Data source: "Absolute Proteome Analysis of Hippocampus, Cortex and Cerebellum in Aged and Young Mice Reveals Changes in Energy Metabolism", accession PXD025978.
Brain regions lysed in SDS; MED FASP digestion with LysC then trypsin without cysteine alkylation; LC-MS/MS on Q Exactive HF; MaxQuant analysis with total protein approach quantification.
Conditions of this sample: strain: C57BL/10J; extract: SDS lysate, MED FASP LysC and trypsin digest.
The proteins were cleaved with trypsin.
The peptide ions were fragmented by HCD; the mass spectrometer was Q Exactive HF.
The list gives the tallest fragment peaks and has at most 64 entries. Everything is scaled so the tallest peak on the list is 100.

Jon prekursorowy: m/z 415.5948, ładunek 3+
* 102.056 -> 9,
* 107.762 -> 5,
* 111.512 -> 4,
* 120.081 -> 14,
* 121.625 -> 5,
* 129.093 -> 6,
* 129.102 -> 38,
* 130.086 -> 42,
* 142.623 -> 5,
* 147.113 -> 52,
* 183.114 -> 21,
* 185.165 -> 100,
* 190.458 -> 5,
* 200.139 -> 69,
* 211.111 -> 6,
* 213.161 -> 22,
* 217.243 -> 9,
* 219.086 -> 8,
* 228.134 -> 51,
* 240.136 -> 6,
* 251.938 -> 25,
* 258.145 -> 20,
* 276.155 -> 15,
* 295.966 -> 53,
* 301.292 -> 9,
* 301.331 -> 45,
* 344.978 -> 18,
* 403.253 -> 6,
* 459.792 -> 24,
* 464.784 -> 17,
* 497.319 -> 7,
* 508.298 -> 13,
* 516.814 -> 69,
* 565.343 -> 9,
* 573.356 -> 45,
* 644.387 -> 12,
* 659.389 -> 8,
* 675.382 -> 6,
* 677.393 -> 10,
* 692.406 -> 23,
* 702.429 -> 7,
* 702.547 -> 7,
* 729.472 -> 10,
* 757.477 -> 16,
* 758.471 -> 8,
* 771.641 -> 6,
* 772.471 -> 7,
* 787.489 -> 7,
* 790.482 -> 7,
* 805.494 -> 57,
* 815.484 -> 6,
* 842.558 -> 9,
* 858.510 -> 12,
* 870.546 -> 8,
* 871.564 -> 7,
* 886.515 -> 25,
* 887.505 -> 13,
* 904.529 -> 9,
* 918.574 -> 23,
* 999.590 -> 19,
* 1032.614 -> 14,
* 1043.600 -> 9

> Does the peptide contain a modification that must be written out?
No reportable modification.

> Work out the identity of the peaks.
102.056 = Imm-E | 120.081 = Imm-F | 129.102 = y1-H2O | 130.086 = y1-NH3 | 147.113 = y1 | 185.165 = a2 | 200.139 = internal-LN-CO | 213.161 = b2 | 228.134 = internal-LN | 258.145 = y2-H2O | 276.155 = y2 | 403.253 = y6++ | 459.792 = y7++ | 497.319 = internal-NIIR | 508.298 = y8-NH3++ | 516.814 = y8++ | 573.356 = y9++ | 675.382 = y5-NH3 | 692.406 = y5 | 787.489 = y6-H2O | 805.494 = y6 | 918.574 = y7 | 1032.614 = y8

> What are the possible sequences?
VLNIIRFLEK, secure

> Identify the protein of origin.
Sodium/potassium-transporting ATPase subunit beta-1 (Atp1b1, P14094), residues 102 to 111.

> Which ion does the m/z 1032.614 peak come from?
The peak at m/z 1032.614 belongs to y8, i.e. the last 8 residues (NIIRFLEK), charge 1+.